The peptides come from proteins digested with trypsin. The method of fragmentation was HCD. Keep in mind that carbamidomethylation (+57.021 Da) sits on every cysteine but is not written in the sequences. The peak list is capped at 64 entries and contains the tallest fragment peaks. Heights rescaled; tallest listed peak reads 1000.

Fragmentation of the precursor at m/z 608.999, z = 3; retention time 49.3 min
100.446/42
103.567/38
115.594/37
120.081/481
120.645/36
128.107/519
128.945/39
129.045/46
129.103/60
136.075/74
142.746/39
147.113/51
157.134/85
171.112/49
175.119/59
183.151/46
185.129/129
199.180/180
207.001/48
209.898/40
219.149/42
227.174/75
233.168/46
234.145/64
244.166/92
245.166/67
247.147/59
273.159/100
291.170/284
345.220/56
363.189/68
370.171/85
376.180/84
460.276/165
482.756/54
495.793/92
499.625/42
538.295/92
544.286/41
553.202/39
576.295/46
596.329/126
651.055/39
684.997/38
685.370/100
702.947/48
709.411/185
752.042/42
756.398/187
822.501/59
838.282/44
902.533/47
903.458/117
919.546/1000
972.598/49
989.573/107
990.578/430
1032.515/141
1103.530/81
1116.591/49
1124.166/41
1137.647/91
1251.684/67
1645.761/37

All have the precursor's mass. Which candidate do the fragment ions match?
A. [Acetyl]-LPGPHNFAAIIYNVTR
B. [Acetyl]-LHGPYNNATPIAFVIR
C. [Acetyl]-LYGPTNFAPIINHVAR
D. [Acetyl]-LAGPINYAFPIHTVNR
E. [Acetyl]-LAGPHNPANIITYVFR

Pick C, [Acetyl]-LYGPTNFAPIINHVAR. Looking at matched b and y ions, we get 2 for A, 1 for B, 13 for C, 1 for D and 2 for E.

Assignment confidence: high
Assignments: 120.081 -> immonium F; 128.107 -> a1; 136.075 -> immonium Y; 171.112 -> VA internal; 175.119 -> y1; 199.180 -> II-28 internal; 227.174 -> II internal; 291.170 -> a2; 345.220 -> y3; 370.171 -> GPTN internal; 376.180 -> b3; 460.276 -> y8^2; 495.793 -> y9^2; 596.329 -> y5; 709.411 -> y6; 822.501 -> y7; 902.533 -> y8-17; 919.546 -> y8; 990.578 -> y9; 1116.591 -> b10; 1137.647 -> y10; 1251.684 -> y11